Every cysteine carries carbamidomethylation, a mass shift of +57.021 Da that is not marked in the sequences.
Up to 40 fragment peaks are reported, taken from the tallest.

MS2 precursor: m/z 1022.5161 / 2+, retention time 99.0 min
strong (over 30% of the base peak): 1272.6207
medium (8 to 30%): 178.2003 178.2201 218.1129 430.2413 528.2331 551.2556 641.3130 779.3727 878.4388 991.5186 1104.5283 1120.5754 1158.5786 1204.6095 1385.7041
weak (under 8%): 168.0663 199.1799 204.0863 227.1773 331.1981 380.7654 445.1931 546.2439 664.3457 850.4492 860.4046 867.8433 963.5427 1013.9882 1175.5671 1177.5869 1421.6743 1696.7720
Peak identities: 430.2413: y(4), 878.4388: y(8), 1104.5283: y(10) +PE, 1175.5671: y(11) +A, 1272.6207: y(12) +P, 1385.7041: y(13) +L, 227.1773: b(2) +IL, 641.3130: b(6)-H2O, 199.1799: a(2), 1013.9882: precursor-NH3++, 445.1931: internal-LSDE
ID: ILSDETLPAPEFTAEPASR
Estimated probability: 90%
Runners-up: none in contention
PTMs: none
Formula: C90H142N22O32
Monoisotopic mass: 2043.0161 Da
Share of listed intensity explained: 51%
Bond coverage: 7 of 18
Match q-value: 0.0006
Stretches of unproven order: S3-T6, P10-E11, F12-E15, P16-R19

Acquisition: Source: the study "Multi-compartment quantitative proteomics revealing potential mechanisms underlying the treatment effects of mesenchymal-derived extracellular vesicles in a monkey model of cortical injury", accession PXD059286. The origin of the sample is Macaca mulatta. Aged female rhesus monkeys received a cortical injury to the hand area of primary motor cortex and were given intravenous vehicle (PBS) or mesenchymal stromal cell-derived extracellular vesicles; brain tissue, CSF and plasma proteomes were profiled over time. These runs are depleted plasma collected 14 days after injury, before the second infusion, from six monkeys. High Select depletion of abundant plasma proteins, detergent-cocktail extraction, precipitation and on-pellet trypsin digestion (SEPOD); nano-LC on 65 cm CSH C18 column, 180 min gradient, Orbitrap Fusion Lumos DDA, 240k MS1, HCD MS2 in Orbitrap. Conditions of this sample: material: depleted plasma; health: cortical injury of primary motor cortex; time: 14 days after injury (before second infusion). The protease used was trypsin. Mass spectrometer Orbitrap Fusion Lumos, fragmentation HCD.